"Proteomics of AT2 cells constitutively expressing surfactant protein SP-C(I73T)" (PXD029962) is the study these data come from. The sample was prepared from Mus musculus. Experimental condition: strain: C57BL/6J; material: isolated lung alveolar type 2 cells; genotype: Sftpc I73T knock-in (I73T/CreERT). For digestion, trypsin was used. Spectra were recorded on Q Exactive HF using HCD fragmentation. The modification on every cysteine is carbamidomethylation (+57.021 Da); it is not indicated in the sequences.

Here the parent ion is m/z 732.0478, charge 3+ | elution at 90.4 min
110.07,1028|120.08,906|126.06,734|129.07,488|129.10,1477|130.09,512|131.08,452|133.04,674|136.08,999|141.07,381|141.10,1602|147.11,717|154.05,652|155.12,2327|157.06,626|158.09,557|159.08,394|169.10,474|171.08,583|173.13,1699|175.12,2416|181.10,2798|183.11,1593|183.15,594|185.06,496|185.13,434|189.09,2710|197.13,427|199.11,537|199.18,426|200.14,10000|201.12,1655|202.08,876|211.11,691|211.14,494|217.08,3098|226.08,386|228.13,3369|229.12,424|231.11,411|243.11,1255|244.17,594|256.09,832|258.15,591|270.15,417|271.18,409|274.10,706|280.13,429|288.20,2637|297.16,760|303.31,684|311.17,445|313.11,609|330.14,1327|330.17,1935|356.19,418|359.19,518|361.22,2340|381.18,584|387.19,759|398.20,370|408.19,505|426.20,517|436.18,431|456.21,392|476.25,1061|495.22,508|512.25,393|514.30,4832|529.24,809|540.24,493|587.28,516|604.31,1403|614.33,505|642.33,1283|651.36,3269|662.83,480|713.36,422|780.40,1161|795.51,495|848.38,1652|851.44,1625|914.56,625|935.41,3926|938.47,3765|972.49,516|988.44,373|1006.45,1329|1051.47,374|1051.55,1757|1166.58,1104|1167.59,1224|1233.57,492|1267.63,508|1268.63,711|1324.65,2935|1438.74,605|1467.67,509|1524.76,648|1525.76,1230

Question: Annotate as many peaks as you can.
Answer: 175.12 -> y1 +R, 288.20 -> y2 +L, 514.30 -> y4 +PE, 651.36 -> y5 +H, 780.40 -> y6 +E, 851.44 -> y7 +A, 938.47 -> y8 +S, 1051.55 -> y9 +I, 1166.58 -> y10 +D, 1267.63 -> y11 +T, 1324.65 -> y12 +G, 662.83 -> y12^2+, 1524.76 -> y14 +SI, 228.13 -> b2 +NI, 158.09 -> y1-NH3, 271.18 -> y2-NH3, 211.11 -> b2-NH3, 297.16 -> b3-H2O, 540.24 -> b5-NH3, 1525.76 -> b15-H2O, 200.14 -> a2, 256.09 -> GTD-H2O internal, 258.15 -> SIG internal, 274.10 -> GTD internal, 330.14 -> SNQ internal, 330.17 -> TDI internal, 356.19 -> NQL internal, 359.19 -> SIGT internal, 387.19 -> IGTD internal, 110.07 -> immonium H, 1167.59 -> y10 13C, 1268.63 -> y11 13C

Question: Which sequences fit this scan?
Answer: NISNQLSIGTDISAEHPELR [strong]

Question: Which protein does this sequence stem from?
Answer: Secernin-2 (Scrn2, Q8VCA8), residues 190 to 209.

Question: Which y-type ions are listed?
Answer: y1, y2, y4, y5, y6, y7, y8, y9, y10, y11, y12 and y14.